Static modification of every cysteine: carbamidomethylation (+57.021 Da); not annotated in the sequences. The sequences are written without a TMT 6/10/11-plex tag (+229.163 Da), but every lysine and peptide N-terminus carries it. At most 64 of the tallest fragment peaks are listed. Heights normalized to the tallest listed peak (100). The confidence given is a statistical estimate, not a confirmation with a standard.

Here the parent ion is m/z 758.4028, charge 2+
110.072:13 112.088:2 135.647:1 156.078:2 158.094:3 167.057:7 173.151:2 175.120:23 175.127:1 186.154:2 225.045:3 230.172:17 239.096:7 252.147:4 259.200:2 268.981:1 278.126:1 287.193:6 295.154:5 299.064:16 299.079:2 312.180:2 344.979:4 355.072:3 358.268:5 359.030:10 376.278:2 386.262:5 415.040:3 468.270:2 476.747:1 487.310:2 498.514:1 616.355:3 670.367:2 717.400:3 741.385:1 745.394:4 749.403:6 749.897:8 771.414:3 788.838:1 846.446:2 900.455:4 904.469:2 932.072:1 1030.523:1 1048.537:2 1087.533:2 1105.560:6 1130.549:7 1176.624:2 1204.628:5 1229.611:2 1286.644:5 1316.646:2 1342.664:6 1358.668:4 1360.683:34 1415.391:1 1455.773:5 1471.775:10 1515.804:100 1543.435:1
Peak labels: 110.072 is imm(H) | 112.088 is imm(R-NH3) | 158.094 is y1-NH3 | 175.120 is y1 | 230.172 is cleaved tag | 259.200 is a1 | 287.193 is b1 | 295.154 is y2-NH3 | 312.180 is y2 | 358.268 is a2 | 386.262 is b2 | 468.270 is y4 | 487.310 is b3 | 616.355 is b4 | 670.367 is y6 | 717.400 is a5 | 745.394 is b5 | 749.403 is prec-H2O 2+ | 749.897 is prec-NH3 2+ | 771.414 is y7 | 846.446 is b6 | 900.455 is y8 | 1030.523 is b8-H2O | 1048.537 is b8 | 1105.560 is b9 | 1130.549 is y10 | 1204.628 is b10 | 1229.611 is y11 | 1515.804 is prec
Candidates, best first:
- GVTEETTTGVHR (firm, 99%)
Modified residues: only the fixed ones | Mass error: +1.2 ppm | Share of listed intensity explained: 62% | Bonds covered: 10 of 11 | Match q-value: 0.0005 | Protein: Adenosylhomocysteinase (ahcY, Q0KF25) | Protein positions: 192-203 | Organism: Cupriavidus necator | Neutral mass: 1514.791 Da | Order not fixed by the main ion series: none

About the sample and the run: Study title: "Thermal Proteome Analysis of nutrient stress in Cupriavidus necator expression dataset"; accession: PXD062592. The sample comes from Cupriavidus necator H16. Sample conditions: strain: H16; material: cells. Protease: trypsin. Instrument for these spectra: Q Exactive. Fragment m/z values are singly charged equivalents where a charge could be assigned, and as recorded otherwise.